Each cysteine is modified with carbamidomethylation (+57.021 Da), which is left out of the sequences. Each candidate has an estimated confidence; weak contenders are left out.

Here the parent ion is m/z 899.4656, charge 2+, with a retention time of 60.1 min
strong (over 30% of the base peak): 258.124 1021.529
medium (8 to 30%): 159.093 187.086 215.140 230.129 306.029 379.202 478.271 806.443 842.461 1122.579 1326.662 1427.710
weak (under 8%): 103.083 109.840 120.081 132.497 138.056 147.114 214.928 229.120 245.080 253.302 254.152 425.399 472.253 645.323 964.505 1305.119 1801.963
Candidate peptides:
1) AWITGFTGSAGTAVVTMK 99%
Modifications: none
Monoisotopic mass: 1796.9131 Da
Bonds covered: 10 of 17
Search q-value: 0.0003
Observed mass: 1796.917 Da
Order taken from the database: A1-W2, G5-F6, S9-A10, G11-V14, T16-M17
Peak assignments: 147.114 is y(1); 379.202 is y(3); 478.271 is y(4); 806.443 is y(8); 964.505 is y(10); 1021.529 is y(11); 1122.579 is y(12); 1326.662 is y(14); 1427.710 is y(15); 258.124 is b(2); 472.253 is b(4); 230.129 is a(2); 215.140 is internal IT; 120.081 is imm(F); 159.093 is imm(W)

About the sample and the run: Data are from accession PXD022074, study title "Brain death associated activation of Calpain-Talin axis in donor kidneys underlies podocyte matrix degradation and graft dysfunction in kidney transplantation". Organism: Homo sapiens. Sample details: run type: fraction series; material: kidney cortex biopsy, pooled; fraction: gel slice 09. Protein cleavage by trypsin. Mass spectrometer: Q Exactive HF.